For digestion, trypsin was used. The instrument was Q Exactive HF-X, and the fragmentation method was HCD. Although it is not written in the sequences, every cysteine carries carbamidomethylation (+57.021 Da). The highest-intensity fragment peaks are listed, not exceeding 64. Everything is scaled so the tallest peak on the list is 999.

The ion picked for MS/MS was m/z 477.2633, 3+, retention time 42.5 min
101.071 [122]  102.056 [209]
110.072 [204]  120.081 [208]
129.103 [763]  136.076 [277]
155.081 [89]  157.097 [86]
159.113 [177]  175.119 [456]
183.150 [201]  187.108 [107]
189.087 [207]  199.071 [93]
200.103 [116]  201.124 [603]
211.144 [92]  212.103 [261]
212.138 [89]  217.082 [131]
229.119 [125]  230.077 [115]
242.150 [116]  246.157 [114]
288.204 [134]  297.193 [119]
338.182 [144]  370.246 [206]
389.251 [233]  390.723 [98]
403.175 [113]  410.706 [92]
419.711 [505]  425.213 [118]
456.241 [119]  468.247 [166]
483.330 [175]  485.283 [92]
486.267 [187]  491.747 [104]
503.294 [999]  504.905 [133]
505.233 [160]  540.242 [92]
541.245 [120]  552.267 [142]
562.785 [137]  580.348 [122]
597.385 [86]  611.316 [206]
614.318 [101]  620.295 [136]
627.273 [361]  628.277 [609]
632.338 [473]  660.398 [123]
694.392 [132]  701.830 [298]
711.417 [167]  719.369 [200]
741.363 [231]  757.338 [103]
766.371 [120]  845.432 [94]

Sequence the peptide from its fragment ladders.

In neutral form, the 3+ precursor at m/z 477.2633 has a mass of 1428.768 Da.

Series: y; read from: C-terminus; start: water plus a proton (19.018):
y1 175.119: +156.101 = R
y2 288.204: +113.085 = L/I
y3 389.251: +101.047 = T
y4 503.294: +114.043 = N
y5 632.338: +129.044 = E
y6 719.369: +87.031 = S
Remaining mass between the last y ion and MH+: 710.41 = a gap, left open

b series, N-terminal end first, starting from the mass of a proton (1.007):
b? 370.246: +369.239 = a gap, left open
b? 483.330: +113.084 = L/I
b? 711.417: +228.087 = possibly M + P, or N + N

Partial sequence: <gap 369.239>L<gap 228.087>SENTLR. I and L are not distinguished.

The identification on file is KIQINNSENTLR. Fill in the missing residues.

- KIQ: calculated 369.238, observed 369.239
- NN: calculated 228.086, observed 228.087
Calculated mass 1428.768 Da; observed 1428.768 Da.

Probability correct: 0.99
Identified fragments: 175.119 is y1 | 288.204 is y2 | 389.251 is y3 | 503.294 is y4 | 632.338 is y5 | 719.369 is y6 | 370.246 is b3 | 483.330 is b4 | 711.417 is b6 | 485.283 is y4-H2O | 486.267 is y4-NH3 | 580.348 is b5-NH3 | 694.392 is b6-NH3 | 390.723 is b7-H2O++ | 562.785 is b10-H2O++ | 101.071 is immonium Q | 102.056 is immonium E
Probably co-isolated: GGPLSDSYR (2+), giving 212.103 is b3 | 338.182 is y2 | 425.213 is y3 | 540.242 is y4 | 627.273 is y5